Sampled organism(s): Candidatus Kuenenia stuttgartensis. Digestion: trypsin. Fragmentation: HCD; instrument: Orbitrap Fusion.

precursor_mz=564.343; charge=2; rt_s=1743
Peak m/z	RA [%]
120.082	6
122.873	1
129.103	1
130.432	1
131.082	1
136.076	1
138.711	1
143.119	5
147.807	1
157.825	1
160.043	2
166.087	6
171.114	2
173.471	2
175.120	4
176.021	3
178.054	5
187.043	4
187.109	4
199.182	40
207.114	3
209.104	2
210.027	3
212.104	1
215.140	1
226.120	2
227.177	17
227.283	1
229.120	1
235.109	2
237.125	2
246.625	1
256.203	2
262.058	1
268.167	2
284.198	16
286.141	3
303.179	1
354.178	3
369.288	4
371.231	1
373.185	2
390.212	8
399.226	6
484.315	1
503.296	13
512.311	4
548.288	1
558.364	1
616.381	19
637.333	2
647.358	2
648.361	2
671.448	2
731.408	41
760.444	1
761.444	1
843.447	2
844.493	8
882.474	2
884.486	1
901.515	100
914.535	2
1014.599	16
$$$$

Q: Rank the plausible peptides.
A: {"ILGIDIISQR": "confident, 99%"}

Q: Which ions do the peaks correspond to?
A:
* 143.119 = internal LG-CO
* 171.114 = internal LG
* 175.120 = y1
* 199.182 = a2
* 227.177 = b2
* 229.120 = internal ID
* 256.203 = a3
* 284.198 = b3
* 286.141 = internal GID
* 303.179 = y2
* 373.185 = y3-NH3
* 390.212 = y3
* 399.226 = internal LGID
* 484.315 = a5
* 503.296 = y4
* 512.311 = b5
* 616.381 = y5
* 731.408 = y6
* 844.493 = y7
* 884.486 = y8-NH3
* 901.515 = y8
* 1014.599 = y9

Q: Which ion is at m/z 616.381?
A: For m/z 616.381, the assignment is y5: the last 5 residues (IISQR), charge 1+.